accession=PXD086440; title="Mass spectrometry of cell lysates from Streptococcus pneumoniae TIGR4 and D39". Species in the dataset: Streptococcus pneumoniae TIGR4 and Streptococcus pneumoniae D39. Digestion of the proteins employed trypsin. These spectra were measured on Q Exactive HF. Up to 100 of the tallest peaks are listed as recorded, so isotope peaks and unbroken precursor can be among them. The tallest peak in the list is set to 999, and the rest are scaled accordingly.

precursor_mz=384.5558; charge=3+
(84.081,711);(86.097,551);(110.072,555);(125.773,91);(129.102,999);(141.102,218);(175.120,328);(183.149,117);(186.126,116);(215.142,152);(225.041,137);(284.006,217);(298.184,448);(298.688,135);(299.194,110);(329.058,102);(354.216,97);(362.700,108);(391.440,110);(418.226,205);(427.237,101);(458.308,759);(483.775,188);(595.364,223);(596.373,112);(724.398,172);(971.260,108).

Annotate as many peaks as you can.
Imm-K-NH3: 84.081
Imm-L/I: 86.097
Imm-H: 110.072
b3-H2O 2+: 141.102
y1: 175.120
b2: 186.126
y5 2+: 298.184
y5 2+ isotope: 298.688
y7-H2O 2+: 418.226
y7 2+: 427.237
y4: 458.308
y8 2+: 483.775
y5: 595.364
y5 isotope: 596.373
y6: 724.398

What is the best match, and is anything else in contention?
GKLEEHGLLR (prob. 99%)

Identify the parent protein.
Ribonuclease J (rnj, A0A0H2ZMS9, Streptococcus pneumoniae), residues 107 to 116.

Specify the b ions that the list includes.
b2.